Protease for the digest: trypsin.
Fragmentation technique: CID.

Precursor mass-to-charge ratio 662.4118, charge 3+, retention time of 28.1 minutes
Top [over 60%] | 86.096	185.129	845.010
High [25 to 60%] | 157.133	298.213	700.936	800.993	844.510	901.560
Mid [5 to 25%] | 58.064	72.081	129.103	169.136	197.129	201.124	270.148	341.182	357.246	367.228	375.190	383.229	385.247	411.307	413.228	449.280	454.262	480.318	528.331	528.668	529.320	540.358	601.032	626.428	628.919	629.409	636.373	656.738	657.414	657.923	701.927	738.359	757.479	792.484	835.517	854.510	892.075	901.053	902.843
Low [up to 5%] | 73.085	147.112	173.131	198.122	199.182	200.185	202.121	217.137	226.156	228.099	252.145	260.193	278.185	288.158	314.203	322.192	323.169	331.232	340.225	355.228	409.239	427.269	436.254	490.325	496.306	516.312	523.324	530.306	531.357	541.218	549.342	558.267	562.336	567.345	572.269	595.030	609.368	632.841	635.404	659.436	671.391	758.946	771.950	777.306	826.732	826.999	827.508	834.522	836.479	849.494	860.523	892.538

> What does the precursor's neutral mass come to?
The calculation (m/z − 1.00728) × 3 returns 1984.214 Da.

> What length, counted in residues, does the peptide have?
20 residues in total.

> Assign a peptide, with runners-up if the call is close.
ALLSSLSGPVLLHAPVVALK, 99%

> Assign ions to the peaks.
72.081 (V immonium) | 86.096 (L/I immonium) | 129.103 (y1-H2O) | 147.112 (y1) | 157.133 (a2) | 185.129 (b2) | 197.129 (PV internal) | 201.124 (LS internal) | 260.193 (y2) | 288.158 (LSS internal) | 298.213 (b3) | 331.232 (y3) | 341.182 (SGPV internal) | 375.190 (SSLS internal) | 385.247 (b4) | 454.262 (b5-H2O) | 480.318 (PVVAL internal) | 567.345 (b6-H2O) | 626.428 (y6) | 656.738 (precursor-NH3+++) | 657.414 (y13++) | 671.391 (b14-H2O++) | 700.936 (y14++) | 757.479 (y15++) | 792.484 (y16-NH3++) | 800.993 (y16++) | 834.522 (y8) | 844.510 (y17++) | 845.010 (y17++ isotope) | 854.510 (b18-H2O++) | 892.538 (y18-NH3++) | 901.053 (y18++)

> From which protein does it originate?
L-amino-acid oxidase (IL4I1, A0A5F5PJ15), residues 294 to 313.